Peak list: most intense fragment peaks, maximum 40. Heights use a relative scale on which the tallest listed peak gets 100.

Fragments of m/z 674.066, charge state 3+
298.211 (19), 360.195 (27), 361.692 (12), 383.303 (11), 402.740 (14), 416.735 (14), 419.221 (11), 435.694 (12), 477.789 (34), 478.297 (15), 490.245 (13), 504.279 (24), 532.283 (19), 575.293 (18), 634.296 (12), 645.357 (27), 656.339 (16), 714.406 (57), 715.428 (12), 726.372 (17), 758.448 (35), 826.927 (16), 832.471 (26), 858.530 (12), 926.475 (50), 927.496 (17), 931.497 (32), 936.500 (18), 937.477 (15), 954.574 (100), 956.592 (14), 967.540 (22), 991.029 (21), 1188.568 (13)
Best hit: LALILEDAQVPVLLTQQR
Reliability: fairly confident, 90%
Chemical formula: C91H158N24O27 | Calculated monoisotopic mass: 2019.1728 Da | Explained intensity: 33% | Backbone bonds with an ion: 6 of 17 | Observed mass: 2019.176 Da | Stretches of unproven order: L1-L3, I4-Q9, P11-V12, T15-R18
Interpreted peaks:
954.57 y8
758.45 y6
477.79 y8²⁺
645.36 y5
967.54 b9
532.28 y4
298.21 b3

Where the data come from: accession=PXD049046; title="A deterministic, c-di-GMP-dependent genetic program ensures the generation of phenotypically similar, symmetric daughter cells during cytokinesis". Organism of origin: Myxococcus xanthus. Sample conditions: material: cells; treatment: biotin 100 µM and cephalexin 35 µg/ml; time: 4 h; medium: 1% CTT liquid medium; extract: streptavidin enrichment of biotinylated proteins, on-bead tryptic digest. Cleaved with trypsin. The instrument in this experiment was Orbitrap Exploris 480; ions were fragmented by HCD.